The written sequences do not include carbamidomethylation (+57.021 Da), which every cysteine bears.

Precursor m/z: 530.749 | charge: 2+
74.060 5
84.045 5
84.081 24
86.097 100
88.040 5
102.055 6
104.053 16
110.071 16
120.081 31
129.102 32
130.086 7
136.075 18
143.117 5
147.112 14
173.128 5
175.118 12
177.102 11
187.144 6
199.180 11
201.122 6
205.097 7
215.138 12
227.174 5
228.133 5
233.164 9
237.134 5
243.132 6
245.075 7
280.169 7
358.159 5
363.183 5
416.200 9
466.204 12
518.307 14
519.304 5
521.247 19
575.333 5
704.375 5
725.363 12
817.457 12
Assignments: y(1) +K 147.112 | y(6) 725.363 | y(6)^2+ 363.183 | b(2) +GF 205.097 | y(1)-H2O 129.102 | y(1)-NH3 130.086 | a(2) 177.102 | imm(K-NH3) 84.081 | imm(M) 104.053 | imm(F) 120.081 | imm(Y) 136.075
Matches: {"GFMPYNFGK": "very likely"}
Chemical formula: C51H69N11O12S
Monoisotopic mass: 1059.4848 Da
Explained intensity: 36%
Organism: Nasonia vitripennis
Measured neutral mass: 1059.483 Da
Order taken from the database: G1-F2, P4-G8

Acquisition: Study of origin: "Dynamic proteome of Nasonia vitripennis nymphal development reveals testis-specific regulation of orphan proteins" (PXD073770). This one is from Nasonia vitripennis. The digesting enzyme was trypsin. Mass spectrometer used: Q Exactive HF.